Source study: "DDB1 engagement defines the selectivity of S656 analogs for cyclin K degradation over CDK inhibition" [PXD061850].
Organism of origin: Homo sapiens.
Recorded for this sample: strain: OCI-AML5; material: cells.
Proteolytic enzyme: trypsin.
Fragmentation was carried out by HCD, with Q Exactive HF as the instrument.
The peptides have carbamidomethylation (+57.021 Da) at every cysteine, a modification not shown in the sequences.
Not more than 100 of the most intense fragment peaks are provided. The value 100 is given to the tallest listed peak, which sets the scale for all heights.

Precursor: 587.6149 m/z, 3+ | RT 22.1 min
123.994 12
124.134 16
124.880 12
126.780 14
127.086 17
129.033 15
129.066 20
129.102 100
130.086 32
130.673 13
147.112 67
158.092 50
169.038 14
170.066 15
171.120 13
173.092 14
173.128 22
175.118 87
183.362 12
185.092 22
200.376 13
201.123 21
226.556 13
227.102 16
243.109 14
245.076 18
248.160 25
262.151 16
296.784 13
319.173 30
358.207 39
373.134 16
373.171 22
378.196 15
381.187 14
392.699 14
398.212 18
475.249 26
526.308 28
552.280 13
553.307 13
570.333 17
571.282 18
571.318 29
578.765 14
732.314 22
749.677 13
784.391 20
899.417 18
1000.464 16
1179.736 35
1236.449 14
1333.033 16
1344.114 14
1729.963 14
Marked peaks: y1 +K = 147.11, y2 +T = 248.16, b3 +(+26.02)-RSQ = 398.21, b4 +K = 526.31, b6 +EE = 784.39, b6^2 = 392.70, b7 +D = 899.42, b9^2 +EQ = 578.77, y1-H2O = 129.10, y1-NH3 = 130.09, b3-NH3 = 381.19, b5-H2O^2 = 319.17, internal DEQ = 373.13
Interpretation: (+26.02)-RSQKEEDEQEDLTK - strong
Share of listed intensity explained: 32%
Protein match: SWI/SNF complex subunit SMARCC1 (SMARCC1, Q92922)
Position in protein: 356-369
Taxon: Homo sapiens